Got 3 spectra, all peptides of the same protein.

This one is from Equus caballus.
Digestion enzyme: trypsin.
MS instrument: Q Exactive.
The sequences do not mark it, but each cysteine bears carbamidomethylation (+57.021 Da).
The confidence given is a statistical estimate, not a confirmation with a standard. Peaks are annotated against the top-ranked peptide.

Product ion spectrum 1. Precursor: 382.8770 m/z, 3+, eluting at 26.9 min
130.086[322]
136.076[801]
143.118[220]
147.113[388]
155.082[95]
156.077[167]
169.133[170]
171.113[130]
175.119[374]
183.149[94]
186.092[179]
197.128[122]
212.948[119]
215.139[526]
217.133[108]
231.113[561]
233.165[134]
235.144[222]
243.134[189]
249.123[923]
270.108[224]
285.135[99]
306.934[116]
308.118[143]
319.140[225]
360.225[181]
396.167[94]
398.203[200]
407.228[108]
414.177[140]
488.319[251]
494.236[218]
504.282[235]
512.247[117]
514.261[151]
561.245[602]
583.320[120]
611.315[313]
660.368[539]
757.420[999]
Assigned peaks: 147.113 (y1), 360.225 (y3), 488.319 (y4), 660.368 (y6), 757.420 (y7), 243.134 (b2), 130.086 (y1-NH3), 215.139 (a2), 270.108 (internal PGD), 398.203 (internal PGDK), 512.247 (internal PGDKN), 611.315 (internal PGDKNV)
Sequence: LEFPGDKNVK
Confidence: secure
Also possible: none

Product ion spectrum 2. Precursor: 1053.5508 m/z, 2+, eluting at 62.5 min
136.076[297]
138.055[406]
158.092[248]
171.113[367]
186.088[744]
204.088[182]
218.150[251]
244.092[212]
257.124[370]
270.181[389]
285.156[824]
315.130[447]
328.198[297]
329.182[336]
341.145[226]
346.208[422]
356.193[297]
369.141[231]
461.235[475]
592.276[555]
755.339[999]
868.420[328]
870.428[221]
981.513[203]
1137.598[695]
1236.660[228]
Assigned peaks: 218.150 (y2), 346.208 (y3), 461.235 (y4), 592.276 (y5), 755.339 (y6), 868.420 (y7), 981.513 (y8), 1137.598 (y10), 1236.660 (y11), 171.113 (b2), 285.156 (b3), 356.193 (b4), 870.428 (b9), 328.198 (y3-H2O), 329.182 (y3-NH3), 158.092 (internal AN-CO), 186.088 (internal AN), 244.092 (internal DQ), 257.124 (internal ANA), 270.181 (internal GVL), 315.130 (internal NAE), 136.076 (Y immonium)
Sequence: VANAESLNAVGVLIYMDQAK
Confidence: secure
Also possible: none

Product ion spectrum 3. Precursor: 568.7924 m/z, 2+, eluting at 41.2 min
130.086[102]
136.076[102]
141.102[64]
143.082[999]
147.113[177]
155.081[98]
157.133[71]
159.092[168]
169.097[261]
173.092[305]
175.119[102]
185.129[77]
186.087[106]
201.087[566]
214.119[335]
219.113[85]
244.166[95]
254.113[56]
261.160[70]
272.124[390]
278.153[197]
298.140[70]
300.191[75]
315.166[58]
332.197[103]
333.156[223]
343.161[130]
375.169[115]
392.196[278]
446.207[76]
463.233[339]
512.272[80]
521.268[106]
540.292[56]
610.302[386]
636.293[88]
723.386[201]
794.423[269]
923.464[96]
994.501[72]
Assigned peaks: 147.113 (y1), 278.153 (y2), 392.196 (y3), 463.233 (y4), 610.302 (y5), 723.386 (y6), 794.423 (y7), 923.464 (y8), 994.501 (y9), 143.082 (b2), 214.119 (b3), 343.161 (b4), 130.086 (y1-NH3), 375.169 (y3-NH3), 446.207 (y4-NH3), 315.166 (a4), 157.133 (internal AL-CO), 173.092 (internal AE-CO), 185.129 (internal AL), 186.087 (internal AN), 201.087 (internal AE), 219.113 (internal FA), 254.113 (internal AAE-H2O), 261.160 (internal LF), 272.124 (internal AAE), 332.197 (internal ALF), 333.156 (internal FAN)
Sequence: AAAEALFANMK
Confidence: secure
Also possible: none

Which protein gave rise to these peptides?
Transferrin receptor protein 1 (TFRC, Q2V905).

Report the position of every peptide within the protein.
VANAESLNAVGVLIYMDQAK (275-294), AAAEALFANMK (347-357), LEFPGDKNVK (372-381).

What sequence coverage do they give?
The protein has 767 residues and they cover 41 of them (5%).